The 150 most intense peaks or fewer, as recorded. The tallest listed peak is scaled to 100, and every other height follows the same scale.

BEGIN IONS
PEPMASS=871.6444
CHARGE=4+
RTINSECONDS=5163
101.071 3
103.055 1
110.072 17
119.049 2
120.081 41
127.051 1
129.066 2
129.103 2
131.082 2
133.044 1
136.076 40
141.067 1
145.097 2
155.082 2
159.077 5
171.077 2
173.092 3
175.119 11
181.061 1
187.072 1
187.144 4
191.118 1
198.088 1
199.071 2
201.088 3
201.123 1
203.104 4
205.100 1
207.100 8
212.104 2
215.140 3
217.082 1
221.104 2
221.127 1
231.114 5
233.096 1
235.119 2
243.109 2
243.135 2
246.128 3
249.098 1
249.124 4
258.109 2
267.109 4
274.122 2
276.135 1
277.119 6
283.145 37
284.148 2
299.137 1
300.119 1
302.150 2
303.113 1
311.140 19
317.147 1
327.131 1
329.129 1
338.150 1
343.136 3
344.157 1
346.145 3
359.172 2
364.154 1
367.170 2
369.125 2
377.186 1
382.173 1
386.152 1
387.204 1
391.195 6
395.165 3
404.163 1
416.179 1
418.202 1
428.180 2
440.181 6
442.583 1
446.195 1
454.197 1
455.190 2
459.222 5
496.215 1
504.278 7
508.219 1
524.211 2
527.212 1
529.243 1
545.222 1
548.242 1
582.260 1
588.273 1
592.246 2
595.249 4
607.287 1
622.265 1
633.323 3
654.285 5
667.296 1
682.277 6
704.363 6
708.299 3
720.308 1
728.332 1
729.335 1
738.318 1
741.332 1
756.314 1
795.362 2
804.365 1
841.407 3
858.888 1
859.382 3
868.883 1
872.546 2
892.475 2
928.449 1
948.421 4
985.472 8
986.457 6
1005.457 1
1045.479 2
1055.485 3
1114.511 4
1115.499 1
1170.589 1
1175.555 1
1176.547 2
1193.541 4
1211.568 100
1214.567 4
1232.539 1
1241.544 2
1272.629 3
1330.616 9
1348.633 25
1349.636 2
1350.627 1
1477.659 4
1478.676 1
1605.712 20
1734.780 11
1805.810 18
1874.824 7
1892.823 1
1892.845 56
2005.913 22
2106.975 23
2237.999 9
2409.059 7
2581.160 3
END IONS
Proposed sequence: YFESTGAFTAGNMTISAEGAEHPEGSHAEISER
Estimated probability: 99%
PTMs: none | Chemical formula: C148H219N41O55S | Theoretical neutral mass: 3482.5321 Da | Share of listed intensity explained: 82% | Bonds covered: 26 of 32 | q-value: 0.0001 | Protein: OmpA-like domain-containing protein (HMPREF9195_00102, A0AA87TFZ3) | Protein positions: 128-160 | Order taken from the database: Y1-F2, T5-A7, T9-A10, G19-A20, S31-E32
Marked peaks: 1211.568: y11 | 1892.845: y18 | 120.081: F immonium | 136.076: Y immonium | 283.145: a2 | 1348.633: y12 | 2106.975: y20 | 2005.913: y19 | 1605.712: y15 | 311.140: b2 | 1805.810: y17 | 110.072: H immonium | 1734.780: y16 | 175.119: y1 | 1330.616: y12-H2O | 2237.999: y21 | 985.472: y9 | 2409.059: y23 | 504.278: y4 | 1874.824: y18-H2O | 277.119: FE internal | 704.363: y6 | 986.457: y29+++ | 391.195: y3 | 440.181: b3 | 159.077: TG internal | 231.114: FT-H2O internal | 187.144: TI-CO internal | 1114.511: y10 | 1477.659: y13 | 1193.541: y11-H2O | 249.124: FT internal | 267.109: EH internal | 215.140: TI internal | 841.407: y7 | 633.323: y5 | 395.165: GAEH internal | 173.092: TA internal | 859.382: y16-NH3++ | 101.071: GA-CO internal | 2581.160: y25 | 201.088: AE internal | 129.066: GA internal | 243.109: AGN internal | 145.097: TA-CO internal | 1045.479: y20-NH3++ | 243.135: EI internal | 155.082: TA-H2O internal | 235.119: HP internal | 199.071: ES-H2O internal | 1241.544: b24-NH3++ | 258.109: AEG internal | 1349.636: y12 iso1 | 131.082: TG-CO internal | 284.148: a2 iso1 | 1176.547: y22++ | 249.098: EH-H2O internal | 344.157: TAGN internal | 201.123: IS internal | 756.314: b7 | 276.135: GAF internal | 364.154: FES internal | 233.096: MT internal | 205.100: MT-CO internal | 928.449: y8 | 187.072: EG internal | 217.082: ES internal | 377.186: TGAF internal | 404.163: GNMT internal | 858.888: y16-H2O++ | 141.067: TG-H2O internal | 728.332: a7 | 508.219: PEGSH internal | 303.113: GNM internal | 527.212: b4 | 738.318: b7-H2O | 317.147: STGA internal | 221.127: FT-CO internal | 729.335: a7 iso1

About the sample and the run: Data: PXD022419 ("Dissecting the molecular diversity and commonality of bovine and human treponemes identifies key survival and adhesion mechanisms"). The sample: organism: Treponema sp. T19; material: cell pellet. Digestion protease: trypsin. Acquired on Q Exactive.